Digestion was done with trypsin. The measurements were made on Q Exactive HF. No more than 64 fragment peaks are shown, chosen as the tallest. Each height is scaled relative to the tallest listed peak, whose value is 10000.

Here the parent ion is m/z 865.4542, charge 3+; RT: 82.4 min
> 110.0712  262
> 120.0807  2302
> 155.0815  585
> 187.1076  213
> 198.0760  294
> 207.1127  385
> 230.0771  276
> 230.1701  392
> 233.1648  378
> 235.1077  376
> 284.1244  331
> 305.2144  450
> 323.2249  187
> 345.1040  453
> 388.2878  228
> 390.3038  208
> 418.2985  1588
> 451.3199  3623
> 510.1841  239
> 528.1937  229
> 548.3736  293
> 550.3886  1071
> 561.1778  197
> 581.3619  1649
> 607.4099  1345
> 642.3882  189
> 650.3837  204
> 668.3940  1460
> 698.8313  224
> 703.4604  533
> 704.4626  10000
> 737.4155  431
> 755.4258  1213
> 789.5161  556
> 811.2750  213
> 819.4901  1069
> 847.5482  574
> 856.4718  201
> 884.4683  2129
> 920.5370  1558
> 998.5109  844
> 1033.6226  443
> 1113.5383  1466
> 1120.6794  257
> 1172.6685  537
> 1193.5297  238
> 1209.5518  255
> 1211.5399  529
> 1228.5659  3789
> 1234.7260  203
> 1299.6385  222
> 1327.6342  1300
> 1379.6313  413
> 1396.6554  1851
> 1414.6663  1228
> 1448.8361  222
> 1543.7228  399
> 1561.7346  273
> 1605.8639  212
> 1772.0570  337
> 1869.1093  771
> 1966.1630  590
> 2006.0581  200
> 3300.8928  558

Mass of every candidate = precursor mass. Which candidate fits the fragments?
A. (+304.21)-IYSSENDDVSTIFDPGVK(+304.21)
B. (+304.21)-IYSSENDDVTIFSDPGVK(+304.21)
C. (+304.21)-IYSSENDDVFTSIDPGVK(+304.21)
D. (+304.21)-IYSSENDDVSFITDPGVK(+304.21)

D - (+304.21)-IYSSENDDVSFITDPGVK(+304.21). Matching b and y ions: 15 for A, 14 for B, 14 for C and 18 for D.

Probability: 99%
Assigned peaks:
immonium F: 120.0807
int PG: 155.0815
int VS: 187.1076
int SF-CO: 207.1127
int ND: 230.0771
int SF: 235.1077
whole tag: 305.2144
int NDD: 345.1040
a1: 390.3038
b1: 418.2985
y1: 451.3199
y2: 550.3886
b2: 581.3619
y3: 607.4099
b3-H2O: 650.3837
b3: 668.3940
y4: 704.4626
b4-H2O: 737.4155
b4: 755.4258
y5: 819.4901
a5: 856.4718
b5: 884.4683
y6: 920.5370
b6: 998.5109
y7: 1033.6226
b7: 1113.5383
b8-NH3: 1211.5399
b8: 1228.5659
a9: 1299.6385
b9: 1327.6342
b10-H2O: 1396.6554
b10: 1414.6663
b11-H2O: 1543.7228
b11: 1561.7346